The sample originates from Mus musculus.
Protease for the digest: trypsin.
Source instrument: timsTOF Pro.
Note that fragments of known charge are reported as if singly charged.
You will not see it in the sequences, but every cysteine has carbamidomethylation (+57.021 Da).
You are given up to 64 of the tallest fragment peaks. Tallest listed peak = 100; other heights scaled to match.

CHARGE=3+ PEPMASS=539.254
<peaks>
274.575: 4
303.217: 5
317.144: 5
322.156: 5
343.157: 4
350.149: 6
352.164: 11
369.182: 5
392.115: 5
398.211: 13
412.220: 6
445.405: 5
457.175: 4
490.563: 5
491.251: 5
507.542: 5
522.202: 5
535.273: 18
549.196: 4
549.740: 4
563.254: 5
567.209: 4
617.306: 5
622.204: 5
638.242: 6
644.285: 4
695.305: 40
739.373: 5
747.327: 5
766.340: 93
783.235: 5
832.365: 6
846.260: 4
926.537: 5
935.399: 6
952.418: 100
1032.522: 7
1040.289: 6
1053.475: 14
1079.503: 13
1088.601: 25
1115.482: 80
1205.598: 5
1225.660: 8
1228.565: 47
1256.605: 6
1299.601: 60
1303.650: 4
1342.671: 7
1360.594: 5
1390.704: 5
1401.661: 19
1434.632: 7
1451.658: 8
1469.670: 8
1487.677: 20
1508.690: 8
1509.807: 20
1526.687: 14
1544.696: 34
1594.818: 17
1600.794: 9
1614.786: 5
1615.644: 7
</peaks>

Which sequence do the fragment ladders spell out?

Charge 3+ and m/z 539.254 put the neutral mass of the precursor at 1614.740 Da.

The y ladder begins at 19.018 (water plus a proton) and is read from the C-terminus:
y ion 398.211: +379.193 = a stretch that the mass alone does not identify
y ion 535.273: +137.062 = H
y ion 695.305: +160.032 = C(+57.02)
y ion 766.340: +71.035 = A
y ion 952.418: +186.078 = W
y ion 1115.482: +163.064 = Y
y ion 1228.565: +113.083 = L/I
y ion 1299.601: +71.036 = A
y ion 1487.677: +188.076 = a gap that may be G + M, or S + T (this step gives no order)
y ion 1544.696: +57.019 = G
MH+ exceeds the last y ion by 71.05, corresponding to A

These steps get as far as AG[188.076 Da]ALYWACH[379.193 Da], leaving the gaps open. Each L may be isoleucine.

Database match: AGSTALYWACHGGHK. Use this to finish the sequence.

188.076 = ST (calculated 188.080)
379.193 = GGHK (calculated 379.197)
The peptide's calculated mass is 1614.736 Da.

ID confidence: 0.99
Peaks accounted for: 398.211 y4, 535.273 y5, 695.305 y6, 766.340 y7, 952.418 y8, 1115.482 y9, 1228.565 y10, 1299.601 y11, 1487.677 y13, 1544.696 y14, 317.144 b4, 935.399 y8-NH3, 1469.670 y13-H2O, 1526.687 y14-H2O, 322.156 int. YW-CO, 350.149 int. YW